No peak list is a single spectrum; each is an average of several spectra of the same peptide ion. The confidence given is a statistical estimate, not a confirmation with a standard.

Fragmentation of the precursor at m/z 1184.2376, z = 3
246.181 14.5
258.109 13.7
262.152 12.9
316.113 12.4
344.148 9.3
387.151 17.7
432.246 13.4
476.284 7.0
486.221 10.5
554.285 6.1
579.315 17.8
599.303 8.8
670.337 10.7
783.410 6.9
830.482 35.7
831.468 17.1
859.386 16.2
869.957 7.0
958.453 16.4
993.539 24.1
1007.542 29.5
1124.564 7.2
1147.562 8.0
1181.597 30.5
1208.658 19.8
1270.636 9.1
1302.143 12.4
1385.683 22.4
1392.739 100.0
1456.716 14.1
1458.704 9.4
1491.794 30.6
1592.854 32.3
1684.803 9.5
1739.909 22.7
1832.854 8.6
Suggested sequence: AADEVIALTDNC(cam)LYGIFNNAGFGMYGPLSTISR (confidence 0.90)
PTMs: carbamidomethylation on C12
Backbone bonds with an ion: 15 of 32
Protein match: Uncharacterized oxidoreductase YbbO (ybbO, P0AFP4)
Position in protein: 76-108
Protein's organism: Escherichia coli
Order not shown by the fragments: A1-D3, T9-F17, G21-F22, G26-S29, T30-I31, S32-R33
Annotated peaks:
y2+: 262.152
y4+: 476.284
y8+: 830.482
y9+: 993.539
y10+: 1124.564
y11+: 1181.597
y13+: 1385.683
y14+: 1456.716
y16+: 1684.803
b3+: 258.109
b4+: 387.151
b5+: 486.221
b6+: 599.303
b7+: 670.337
b8+: 783.410
y10-NH3++: 554.285
internal ADE: 316.113
internal DEV: 344.148

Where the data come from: The material is from Escherichia coli. Ions fragmented via HCD.